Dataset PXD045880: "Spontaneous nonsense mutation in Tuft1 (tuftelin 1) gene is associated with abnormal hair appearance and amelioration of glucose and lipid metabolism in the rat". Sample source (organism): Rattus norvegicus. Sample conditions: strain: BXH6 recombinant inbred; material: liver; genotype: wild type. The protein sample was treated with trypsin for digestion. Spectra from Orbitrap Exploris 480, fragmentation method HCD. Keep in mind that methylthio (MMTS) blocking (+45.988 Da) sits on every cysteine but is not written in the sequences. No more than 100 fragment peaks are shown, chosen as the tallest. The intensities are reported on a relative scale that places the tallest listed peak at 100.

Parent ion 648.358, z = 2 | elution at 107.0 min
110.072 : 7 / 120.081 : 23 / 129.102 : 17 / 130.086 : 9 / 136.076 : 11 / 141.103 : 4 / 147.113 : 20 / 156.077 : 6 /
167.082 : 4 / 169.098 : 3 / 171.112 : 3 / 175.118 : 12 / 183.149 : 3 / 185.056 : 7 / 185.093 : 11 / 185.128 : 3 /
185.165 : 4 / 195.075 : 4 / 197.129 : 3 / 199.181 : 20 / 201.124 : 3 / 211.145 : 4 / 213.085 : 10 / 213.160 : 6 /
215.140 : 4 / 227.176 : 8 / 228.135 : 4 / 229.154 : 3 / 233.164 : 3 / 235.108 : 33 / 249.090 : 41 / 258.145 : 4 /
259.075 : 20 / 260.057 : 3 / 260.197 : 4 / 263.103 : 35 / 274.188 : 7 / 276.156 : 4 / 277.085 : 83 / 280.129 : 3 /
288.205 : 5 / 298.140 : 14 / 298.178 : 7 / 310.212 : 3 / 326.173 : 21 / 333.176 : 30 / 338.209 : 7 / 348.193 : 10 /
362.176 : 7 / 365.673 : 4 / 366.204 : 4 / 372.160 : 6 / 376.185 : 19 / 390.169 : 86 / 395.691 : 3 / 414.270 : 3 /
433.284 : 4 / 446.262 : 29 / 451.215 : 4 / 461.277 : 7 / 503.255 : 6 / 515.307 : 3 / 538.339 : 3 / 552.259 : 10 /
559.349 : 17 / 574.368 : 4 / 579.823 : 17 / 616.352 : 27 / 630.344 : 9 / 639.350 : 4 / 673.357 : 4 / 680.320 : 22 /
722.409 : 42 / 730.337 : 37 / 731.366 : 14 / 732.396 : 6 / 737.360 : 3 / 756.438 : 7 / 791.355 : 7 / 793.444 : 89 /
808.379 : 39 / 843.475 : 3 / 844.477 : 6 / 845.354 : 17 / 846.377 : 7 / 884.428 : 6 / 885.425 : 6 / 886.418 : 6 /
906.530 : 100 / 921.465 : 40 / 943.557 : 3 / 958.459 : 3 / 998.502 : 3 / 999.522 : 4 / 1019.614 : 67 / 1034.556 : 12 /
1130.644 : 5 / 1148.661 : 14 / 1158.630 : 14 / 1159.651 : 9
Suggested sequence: M(+15.99)ELLAYLLGEK 90%
Elemental formula: C59H98N12O18S; Cleavages seen: 10 of 10; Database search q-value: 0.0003; Protein's organism: Rattus norvegicus; Observed mass: 1294.701 Da; Order not fixed by the main ion series: none
Peak labels:
  129.102 y1-H2O
  130.086 y1-NH3
  136.076 immonium Y
  147.113 y1
  171.112 int. LG
  185.128 int. LA
  199.181 int. LL-CO
  213.085 b2-CH4SO
  227.176 int. LL
  235.108 int. AY
  249.090 a2
  258.145 y2-H2O
  259.075 b2-H2O
  276.156 y2
  277.085 b2
  326.173 b3-CH4SO
  333.176 y3
  348.193 int. LAY
  362.176 a3
  372.160 b3-H2O
  390.169 b3
  446.262 y4
  461.277 int. LLAY
  503.255 b4
  559.349 y5
  616.352 prec-CH4SO²⁺
  639.350 prec-H2O²⁺
  673.357 b6-CH4SO
  722.409 y6
  737.360 b6
  793.444 y7
  906.530 y8
  1019.614 y9
  1130.644 y10-H2O
  1148.661 y10